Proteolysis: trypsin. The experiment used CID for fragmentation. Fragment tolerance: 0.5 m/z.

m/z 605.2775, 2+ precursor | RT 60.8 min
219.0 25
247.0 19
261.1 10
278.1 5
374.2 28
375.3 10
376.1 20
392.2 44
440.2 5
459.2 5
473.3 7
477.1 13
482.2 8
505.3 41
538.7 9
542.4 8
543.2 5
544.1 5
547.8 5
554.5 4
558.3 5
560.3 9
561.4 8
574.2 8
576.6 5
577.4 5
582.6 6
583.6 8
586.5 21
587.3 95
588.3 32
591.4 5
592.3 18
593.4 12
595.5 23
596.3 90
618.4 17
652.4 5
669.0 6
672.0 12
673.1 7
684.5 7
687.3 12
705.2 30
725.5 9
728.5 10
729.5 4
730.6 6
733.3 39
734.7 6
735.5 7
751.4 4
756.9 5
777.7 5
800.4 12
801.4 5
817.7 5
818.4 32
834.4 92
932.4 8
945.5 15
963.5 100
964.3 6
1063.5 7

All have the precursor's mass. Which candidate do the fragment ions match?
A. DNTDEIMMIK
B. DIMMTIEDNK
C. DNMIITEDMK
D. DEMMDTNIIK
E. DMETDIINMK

Selected: E, DMETDIINMK.

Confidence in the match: 99%
Annotated peaks: 278.1 -> y2 +MK, 392.2 -> y3 +N, 505.3 -> y4 +I, 618.4 -> y5 +I, 733.3 -> y6 +D, 834.4 -> y7 +T, 963.5 -> y8 +E, 482.2 -> y8^2, 547.8 -> y9^2 +M, 247.0 -> b2 +DM, 376.1 -> b3 +E, 477.1 -> b4 +T, 705.2 -> b6 +DI, 818.4 -> b7 +I, 932.4 -> b8 +N, 1063.5 -> b9 +M, 261.1 -> y2-17, 374.2 -> y3-18, 945.5 -> y8-18, 538.7 -> y9-18^2, 459.2 -> b4-18, 574.2 -> b5-18, 687.3 -> b6-18, 800.4 -> b7-18, 219.0 -> a2, 596.3 -> precursor-18^2, 375.3 -> y3-18 M+1, 801.4 -> b7-18 M+1, 964.3 -> y8 M+1